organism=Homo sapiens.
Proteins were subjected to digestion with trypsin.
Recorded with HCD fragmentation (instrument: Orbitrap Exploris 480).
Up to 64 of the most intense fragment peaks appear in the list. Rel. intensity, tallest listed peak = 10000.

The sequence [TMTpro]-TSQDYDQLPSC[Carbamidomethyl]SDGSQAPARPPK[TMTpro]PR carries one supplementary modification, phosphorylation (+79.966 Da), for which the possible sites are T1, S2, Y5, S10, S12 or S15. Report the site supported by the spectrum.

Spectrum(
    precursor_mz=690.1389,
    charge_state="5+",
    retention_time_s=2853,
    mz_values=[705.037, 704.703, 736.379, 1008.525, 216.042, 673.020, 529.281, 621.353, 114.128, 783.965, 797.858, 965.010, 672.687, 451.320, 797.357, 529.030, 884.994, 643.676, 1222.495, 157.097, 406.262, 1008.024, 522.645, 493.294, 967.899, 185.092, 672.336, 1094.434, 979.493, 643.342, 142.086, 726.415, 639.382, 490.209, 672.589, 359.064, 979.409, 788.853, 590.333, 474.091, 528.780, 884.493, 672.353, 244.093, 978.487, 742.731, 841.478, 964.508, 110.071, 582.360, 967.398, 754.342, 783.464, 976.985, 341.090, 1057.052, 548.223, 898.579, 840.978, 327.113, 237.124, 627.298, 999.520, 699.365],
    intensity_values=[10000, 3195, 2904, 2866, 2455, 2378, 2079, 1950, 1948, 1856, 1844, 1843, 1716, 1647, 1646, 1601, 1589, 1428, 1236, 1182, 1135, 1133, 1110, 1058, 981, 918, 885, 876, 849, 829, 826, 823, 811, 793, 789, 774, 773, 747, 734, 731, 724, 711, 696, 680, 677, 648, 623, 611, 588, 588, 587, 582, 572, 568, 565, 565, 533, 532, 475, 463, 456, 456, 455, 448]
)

The observation of b2 at 493.294, b3 at 621.353 and b4 at 736.379 is consistent with Y5 and inconsistent with S2. On the basis of b1 at 406.262, b3 at 621.353 and b4 at 736.379, the site that fits is Y5, not T1. Modification at Y5 explains y17 3+ at 704.703, y16 2+ at 1008.024 and b7 at 1222.495; modification at S10 does not. Y5 is the modified position, so the peptide reads [TMTpro]-TSQDY[Phospho]DQLPSC[Carbamidomethyl]SDGSQAPARPPK[TMTpro]PR.

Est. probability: 99%
Annotation: 216.04: imm Y(ph), 406.26: b1, 474.09: int(DY[Phospho]D), 493.29: b2, 522.65: y12 3+, 621.35: b3, 643.34: y15 3+, 643.68: y15 3+ isotope, 672.35: y16 3+, 704.70: y17 3+, 736.38: b4, 783.46: y12 2+, 840.98: y13 2+, 841.48: y13 2+ isotope, 884.49: y14 2+, 898.58: y5, 964.51: y15 2+, 979.41: b5, 999.52: y16-NH3 2+, 1008.02: y16 2+, 1094.43: b6, 1222.50: b7